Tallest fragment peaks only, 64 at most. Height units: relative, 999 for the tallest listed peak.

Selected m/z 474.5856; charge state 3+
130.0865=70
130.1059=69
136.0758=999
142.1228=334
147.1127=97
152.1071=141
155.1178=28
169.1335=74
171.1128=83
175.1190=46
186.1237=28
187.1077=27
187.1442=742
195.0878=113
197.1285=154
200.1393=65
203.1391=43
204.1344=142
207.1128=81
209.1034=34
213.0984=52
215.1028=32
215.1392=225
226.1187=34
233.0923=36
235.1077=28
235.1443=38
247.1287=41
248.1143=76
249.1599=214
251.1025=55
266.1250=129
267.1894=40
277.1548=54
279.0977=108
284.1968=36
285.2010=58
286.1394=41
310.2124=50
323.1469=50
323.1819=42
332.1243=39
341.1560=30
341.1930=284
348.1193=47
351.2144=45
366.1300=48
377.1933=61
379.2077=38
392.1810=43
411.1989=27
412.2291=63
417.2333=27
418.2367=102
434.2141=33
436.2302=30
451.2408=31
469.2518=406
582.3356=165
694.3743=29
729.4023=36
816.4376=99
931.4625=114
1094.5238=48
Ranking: {"YAHLDKYLGDVK": "90%"}
Modifications: none; Formula: C66H100N16O19; Monoisotopic mass: 1420.7351 Da; Mass error: -0.1 ppm; Matched intensity: 26%; Protein match: Ectonucleotide pyrophosphatase/phosphodiesterase family member 1 (ENPP1, A0A9L0T152); Protein positions: 471-482; Neutral mass: 1420.735 Da
Fragment assignments:
* 130.0865 = y1-NH3
* 136.0758 = immonium Y
* 147.1127 = y1
* 207.1128 = a2
* 235.1077 = b2
* 286.1394 = int(LGD)
* 469.2518 = y8^2+
* 694.3743 = y6

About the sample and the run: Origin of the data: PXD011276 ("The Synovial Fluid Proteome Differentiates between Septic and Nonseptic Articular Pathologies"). Sampled organism(s): Equus caballus. The study profiles the equine synovial fluid proteome to find protein markers that separate septic from non-septic joint disease, and osteoarthritis from osteochondrosis. Synovial fluid from clinically diagnosed horses and from healthy abattoir joints was compared by label-free quantitative proteomics. The runs here cover the healthy, osteoarthritis and osteochondrosis groups. Conditions of this sample: material: synovial fluid; health: osteochondrosis; extract: ProteoMiner low-abundance protein enrichment, on-bead tryptic digest. Digestion protease: trypsin. Mass spectrometer: Q Exactive.